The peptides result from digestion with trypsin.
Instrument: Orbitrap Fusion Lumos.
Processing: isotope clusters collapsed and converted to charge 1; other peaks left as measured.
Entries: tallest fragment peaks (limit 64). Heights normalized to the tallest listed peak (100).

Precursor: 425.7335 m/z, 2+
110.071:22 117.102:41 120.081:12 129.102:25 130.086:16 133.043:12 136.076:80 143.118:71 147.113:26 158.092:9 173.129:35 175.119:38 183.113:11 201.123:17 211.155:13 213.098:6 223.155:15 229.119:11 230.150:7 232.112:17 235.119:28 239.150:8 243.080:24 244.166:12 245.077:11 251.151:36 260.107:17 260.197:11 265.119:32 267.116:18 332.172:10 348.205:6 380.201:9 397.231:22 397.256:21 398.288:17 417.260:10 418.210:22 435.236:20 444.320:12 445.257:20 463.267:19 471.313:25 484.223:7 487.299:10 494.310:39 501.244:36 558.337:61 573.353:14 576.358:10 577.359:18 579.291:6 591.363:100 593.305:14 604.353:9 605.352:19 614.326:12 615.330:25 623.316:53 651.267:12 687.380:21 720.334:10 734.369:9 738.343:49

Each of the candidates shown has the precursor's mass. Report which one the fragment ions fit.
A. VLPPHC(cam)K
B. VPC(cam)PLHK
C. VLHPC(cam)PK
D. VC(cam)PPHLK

Answer D: VC(cam)PPHLK. b and y ions that find a matching peak: 1 for A, 3 for B, 3 for C and 6 for D.

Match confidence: 99%
Marked peaks:
y(5) 591.363
y(4) 494.310
y(1) 147.113
y(1)-H2O 129.102
immonium H 110.071
y(3) 397.256
b(2) 260.107
a(2) 232.112
y(1)-NH3 130.086
immonium C(cam) 133.043
y(2) 260.197
y(6)-NH3 734.369